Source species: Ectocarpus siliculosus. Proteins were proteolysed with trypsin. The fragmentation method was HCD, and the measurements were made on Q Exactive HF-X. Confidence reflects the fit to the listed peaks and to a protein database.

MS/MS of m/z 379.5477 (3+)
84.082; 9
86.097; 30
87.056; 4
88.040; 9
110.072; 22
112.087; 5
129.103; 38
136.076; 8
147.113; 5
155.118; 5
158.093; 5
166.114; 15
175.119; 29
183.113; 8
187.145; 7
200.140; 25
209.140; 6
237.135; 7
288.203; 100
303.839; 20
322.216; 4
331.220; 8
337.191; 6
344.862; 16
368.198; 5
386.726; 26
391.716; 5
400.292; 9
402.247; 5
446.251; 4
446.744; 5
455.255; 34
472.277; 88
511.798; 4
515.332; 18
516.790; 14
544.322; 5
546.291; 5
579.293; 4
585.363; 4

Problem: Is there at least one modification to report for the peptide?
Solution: No reportable modification.

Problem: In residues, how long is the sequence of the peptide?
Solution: The peptide is 9 residues long.

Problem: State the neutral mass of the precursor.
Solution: The expression (m/z − 1.00728) × 3 evaluates to 1135.621 Da.

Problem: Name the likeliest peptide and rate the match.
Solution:
  NLHVNLDRR	99%

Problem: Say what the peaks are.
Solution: 455.255: y7++, 86.097: imm(L/I), 175.119: y1+, 386.726: y6++, 200.140: a2+, 110.072: imm(H), 303.839: y7+++, 166.114: y2++, 88.040: imm(D), 331.220: y2+, 337.191: y5++, 446.744: y7-NH3++, 112.087: imm(R-NH3), 158.093: y1-NH3+, 511.798: y8++, 446.251: y3+, 87.056: a1+